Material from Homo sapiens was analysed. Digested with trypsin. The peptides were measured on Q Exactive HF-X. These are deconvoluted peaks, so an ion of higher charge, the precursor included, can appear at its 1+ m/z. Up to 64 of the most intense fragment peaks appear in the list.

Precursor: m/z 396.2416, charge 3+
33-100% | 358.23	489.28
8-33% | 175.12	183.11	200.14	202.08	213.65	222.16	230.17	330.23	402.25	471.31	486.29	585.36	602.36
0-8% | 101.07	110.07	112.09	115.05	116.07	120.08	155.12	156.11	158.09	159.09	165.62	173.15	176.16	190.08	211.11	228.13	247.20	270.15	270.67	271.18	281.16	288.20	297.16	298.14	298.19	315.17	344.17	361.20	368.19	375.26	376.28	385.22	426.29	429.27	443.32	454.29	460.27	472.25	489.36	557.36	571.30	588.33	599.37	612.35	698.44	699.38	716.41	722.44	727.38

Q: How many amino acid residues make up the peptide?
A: It contains 8 residues.

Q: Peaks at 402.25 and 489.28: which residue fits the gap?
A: The step is 87.03; serine (S) has residue mass 87.03 and matches it.

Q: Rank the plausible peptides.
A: [TMT6plex]-QINLSNIR [high]

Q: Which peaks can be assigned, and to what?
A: b1 (358.23); y4 (489.28); b2 (471.31); y1 (175.12); cleaved tag (230.17); a1 (330.23); b3 (585.36); y3 (402.25); y5 (602.36); int IN-CO (200.14); int SN (202.08); y2 (288.20); a2 (443.32); y3-NH3 (385.22); y2-NH3 (271.18); y1-NH3 (158.09); int IN (228.13); a3 (557.36); y6 (716.41); b2-NH3 (454.29); int NLS (315.17); y4-NH3 (472.25); imm. R-NH3 (112.09); y6-NH3 (699.38); b4 (698.44); int NLS-H2O (297.16); imm. Q (101.07)

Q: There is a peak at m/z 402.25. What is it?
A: The peak at m/z 402.25 is y3: the last 3 residues (NIR), charge 1+.

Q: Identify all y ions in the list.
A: y1, y2, y3, y4, y5 and y6.

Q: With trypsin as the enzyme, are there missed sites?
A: There are none.